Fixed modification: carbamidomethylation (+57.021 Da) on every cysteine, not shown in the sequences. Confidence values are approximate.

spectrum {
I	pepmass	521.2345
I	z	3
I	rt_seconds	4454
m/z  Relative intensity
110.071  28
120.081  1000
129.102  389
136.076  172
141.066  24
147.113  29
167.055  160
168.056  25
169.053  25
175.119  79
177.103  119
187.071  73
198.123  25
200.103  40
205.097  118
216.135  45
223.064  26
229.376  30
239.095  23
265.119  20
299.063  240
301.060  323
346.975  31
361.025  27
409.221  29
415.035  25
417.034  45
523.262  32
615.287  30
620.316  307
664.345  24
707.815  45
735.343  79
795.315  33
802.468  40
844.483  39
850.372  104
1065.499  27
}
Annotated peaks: 120.081 [immonium F], 136.076 [immonium Y], 175.119 [y1], 177.103 [a2], 187.071 [int GE], 198.123 [int SK-H2O], 205.097 [b2], 216.135 [int SK], 409.221 [y3], 523.262 [y4], 620.316 [y5], 707.815 [y12(2+)], 735.343 [y6], 850.372 [y7], 1065.499 [y9]
Putative peptide: FGEYSKDDPNSFR [secure]
Molecular formula: C69H96N18O24
Calculated mass: 1560.6845 Da
Error: -1.8 ppm
Intensity explained: 57%
Bond coverage: 9 of 12
Protein match: Protein transport protein SEC23 (sec-23, Q9U2Z1)
Residues: 615-627
Observed mass: 1560.682 Da
Order taken from the database: E3-Y4, S5-K6, S11-F12

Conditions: Source organism: Caenorhabditis elegans. The enzyme used for digestion was trypsin. Instrument: Q Exactive HF (fragmentation by HCD).